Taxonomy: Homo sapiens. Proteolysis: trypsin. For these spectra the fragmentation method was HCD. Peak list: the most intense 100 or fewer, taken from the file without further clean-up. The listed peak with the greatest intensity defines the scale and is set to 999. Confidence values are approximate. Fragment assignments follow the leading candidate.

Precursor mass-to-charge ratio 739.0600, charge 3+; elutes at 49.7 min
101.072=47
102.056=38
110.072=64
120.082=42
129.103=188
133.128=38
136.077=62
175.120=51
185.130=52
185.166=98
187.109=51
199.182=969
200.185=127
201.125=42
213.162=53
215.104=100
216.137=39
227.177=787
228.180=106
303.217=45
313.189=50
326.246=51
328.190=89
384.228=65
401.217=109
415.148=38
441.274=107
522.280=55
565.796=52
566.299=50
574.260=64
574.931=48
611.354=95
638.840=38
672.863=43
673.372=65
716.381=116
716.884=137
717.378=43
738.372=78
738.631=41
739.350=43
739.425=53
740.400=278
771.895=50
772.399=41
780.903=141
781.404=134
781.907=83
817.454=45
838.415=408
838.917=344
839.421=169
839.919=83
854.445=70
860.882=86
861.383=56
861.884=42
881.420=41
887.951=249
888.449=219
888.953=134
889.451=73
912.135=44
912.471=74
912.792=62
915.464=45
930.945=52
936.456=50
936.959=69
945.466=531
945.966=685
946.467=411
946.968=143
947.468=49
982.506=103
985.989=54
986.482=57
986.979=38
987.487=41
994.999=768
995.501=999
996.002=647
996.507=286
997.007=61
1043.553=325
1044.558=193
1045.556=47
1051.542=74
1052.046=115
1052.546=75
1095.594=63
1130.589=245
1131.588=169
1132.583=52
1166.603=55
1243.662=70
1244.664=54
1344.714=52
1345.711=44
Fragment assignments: y2 +RK = 303.217, y6 = 817.454, y8 +PE = 1043.553, y8 2+ = 522.280, y9 +S = 1130.589, y9 2+ = 565.796, y10 +L = 1243.662, y11 +T = 1344.714, y11 2+ = 672.863, y12 2+ +S = 716.381, y13 2+ +E = 780.903, y14 2+ +D = 838.415, y15 2+ +V = 887.951, y16 2+ +D = 945.466, y17 2+ +V = 994.999, y18 2+ +L = 1051.542, b2 +LL = 227.177, b3 +V = 326.246, b4 +D = 441.274, y1-H2O = 129.103, y13-H2O 2+ = 771.895, y16-H2O 2+ = 936.456, y16-NH3 2+ = 936.959, y17-H2O 2+ = 985.989, a2 = 199.182, int LV-CO = 185.166, int VD-CO = 187.109, int LS = 201.125, int LV = 213.162, int VD = 215.104, int LVD = 328.190, Imm-Q = 101.072, Imm-E = 102.056, a2 isotope = 200.185, b2 isotope = 228.180, y9 2+ isotope = 566.299, y12 2+ isotope = 716.884, y13-H2O 2+ isotope = 772.399, y13 2+ isotope = 781.404, y13 2+ 2nd isotope = 781.907, y14 2+ isotope = 838.917, y14 2+ 2nd isotope = 839.421, y14 2+ 3rd isotope = 839.919, y15 2+ isotope = 888.449, y15 2+ 2nd isotope = 888.953, y15 2+ 3rd isotope = 889.451, y16 2+ isotope = 945.966, y16 2+ 2nd isotope = 946.467, y16 2+ 3rd isotope = 946.968, y17 2+ isotope = 995.501, y17 2+ 2nd isotope = 996.002, y17 2+ 3rd isotope = 996.507, y8 isotope = 1044.558, y8 2nd isotope = 1045.556, y18 2+ isotope = 1052.046, y18 2+ 2nd isotope = 1052.546, y9 isotope = 1131.588, y9 2nd isotope = 1132.583, y10 isotope = 1244.664, y11 isotope = 1345.711
Call: LLVDVDESTLSPEEQKERK, firm
PTMs: none | Calculated mass: 2214.1380 Da | Cleavages seen: 13 of 18 | Taxon: Homo sapiens | Stretches of unproven order: P12-E13, E14-E17, R18-K19